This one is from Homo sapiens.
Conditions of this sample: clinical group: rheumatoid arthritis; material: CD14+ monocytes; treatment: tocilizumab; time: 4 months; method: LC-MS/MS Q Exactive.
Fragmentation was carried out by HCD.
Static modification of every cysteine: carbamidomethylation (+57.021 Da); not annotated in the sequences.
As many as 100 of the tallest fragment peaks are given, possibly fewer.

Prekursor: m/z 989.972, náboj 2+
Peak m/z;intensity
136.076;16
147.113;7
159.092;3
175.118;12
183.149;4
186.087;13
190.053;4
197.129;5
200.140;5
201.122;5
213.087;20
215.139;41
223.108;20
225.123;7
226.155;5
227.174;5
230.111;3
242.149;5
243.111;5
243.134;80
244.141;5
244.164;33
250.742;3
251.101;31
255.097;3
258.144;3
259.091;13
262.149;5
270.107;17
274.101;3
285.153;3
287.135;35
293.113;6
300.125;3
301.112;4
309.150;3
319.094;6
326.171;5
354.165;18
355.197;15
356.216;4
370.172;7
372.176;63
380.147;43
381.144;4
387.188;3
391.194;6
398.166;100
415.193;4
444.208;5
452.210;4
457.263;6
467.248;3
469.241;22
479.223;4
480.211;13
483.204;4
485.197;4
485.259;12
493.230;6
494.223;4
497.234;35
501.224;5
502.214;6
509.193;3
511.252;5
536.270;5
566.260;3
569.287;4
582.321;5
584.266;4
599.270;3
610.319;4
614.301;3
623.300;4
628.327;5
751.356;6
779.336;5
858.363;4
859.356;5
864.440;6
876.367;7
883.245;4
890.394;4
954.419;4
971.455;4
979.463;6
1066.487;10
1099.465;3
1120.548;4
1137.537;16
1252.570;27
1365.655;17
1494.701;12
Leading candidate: LEELEIDASDLQSYEPK
Chance of being right: 99%
Other possibilities: n/a
Calculated mass: 1977.9419 Da
Explained intensity: 46%
Protein match: Toll-like receptor 2 (TLR2, O60603)
Location: 176-192
Species: Homo sapiens
Order taken from the database: L1-E2, Y14-E15
Matched peaks:
147.113	y1
244.164	y2
536.270	y4
623.300	y5
751.356	y6
864.440	y7
979.463	y8
1066.487	y9
1137.537	y10
1252.570	y11
1365.655	y12
1494.701	y13
243.134	b2
372.176	b3
485.259	b4
614.301	b5
226.155	y2-H2O
355.197	y3-H2O
225.123	b2-H2O
354.165	b3-H2O
467.248	b4-H2O
215.139	a2
457.263	a4
274.101	internal DAS
356.216	internal LEI
380.147	internal SYE
387.188	internal IDAS
444.208	internal SDLQ
136.076	immonium Y